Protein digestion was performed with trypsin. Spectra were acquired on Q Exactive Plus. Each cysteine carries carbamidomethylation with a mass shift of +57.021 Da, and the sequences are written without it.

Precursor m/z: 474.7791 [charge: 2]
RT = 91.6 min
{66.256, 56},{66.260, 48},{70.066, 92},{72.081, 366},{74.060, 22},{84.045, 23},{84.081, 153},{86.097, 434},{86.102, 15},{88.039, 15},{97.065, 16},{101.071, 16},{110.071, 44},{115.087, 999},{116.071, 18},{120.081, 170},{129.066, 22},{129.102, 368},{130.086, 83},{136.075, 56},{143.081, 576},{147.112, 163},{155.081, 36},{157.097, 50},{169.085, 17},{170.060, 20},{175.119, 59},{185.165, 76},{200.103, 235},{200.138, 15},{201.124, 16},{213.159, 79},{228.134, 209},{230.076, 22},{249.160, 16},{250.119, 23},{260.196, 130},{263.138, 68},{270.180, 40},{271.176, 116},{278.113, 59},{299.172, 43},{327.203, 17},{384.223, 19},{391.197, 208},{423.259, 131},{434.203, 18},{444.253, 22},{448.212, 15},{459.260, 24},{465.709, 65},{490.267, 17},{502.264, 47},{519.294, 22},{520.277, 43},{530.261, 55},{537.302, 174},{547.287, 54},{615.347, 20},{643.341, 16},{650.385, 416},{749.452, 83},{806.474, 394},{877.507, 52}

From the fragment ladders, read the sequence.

In neutral form, the 2+ precursor at m/z 474.7791 has a mass of 947.544 Da.

The y ladder begins at 19.018 (water plus a proton) and is read from the C-terminus:
y1 147.112: +128.094 = K
y2 260.196: +113.084 = L/I
y3 423.259: +163.063 = Y
y4 537.302: +114.043 = N
y5 650.385: +113.083 = L/I
y6 749.452: +99.067 = V
y7 806.474: +57.022 = G
y8 877.507: +71.033 = A
Step from the final y ion to the whole peptide (MH+): 71.04 = A

Here is the b series, read from the N-terminus and starting from a proton (1.007):
b2 143.081: +142.074 = a mass that would fit A + A
b3 200.103: +57.022 = G
b4 299.172: +99.069 = V

The matching peptide is AAGVLNYLK; 947.544 Da is its calculated mass. These steps cannot tell L from I.

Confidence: 99%
Interpreted peaks:
m/z 147.112: y_1
m/z 260.196: y_2
m/z 423.259: y_3
m/z 537.302: y_4
m/z 650.385: y_5
m/z 749.452: y_6
m/z 806.474: y_7
m/z 877.507: y_8
m/z 143.081: b_2
m/z 200.103: b_3
m/z 299.172: b_4
m/z 129.102: y_1-18
m/z 130.086: y_1-17
m/z 519.294: y_4-18
m/z 520.277: y_4-17
m/z 115.087: a_2
m/z 271.176: a_4
m/z 101.071: AG-28 internal
m/z 129.066: AG internal
m/z 157.097: GV internal
m/z 185.165: VL-28 internal
m/z 200.138: LN-28 internal
m/z 213.159: VL internal
m/z 228.134: LN internal
m/z 250.119: NY-28 internal
m/z 270.180: GVL internal
m/z 278.113: NY internal
m/z 327.203: VLN internal
m/z 384.223: GVLN internal
m/z 391.197: LNY internal
m/z 490.267: VLNY internal
m/z 72.081: imm. V
m/z 84.081: imm. K-17
m/z 86.097: imm. L/I
m/z 136.075: imm. Y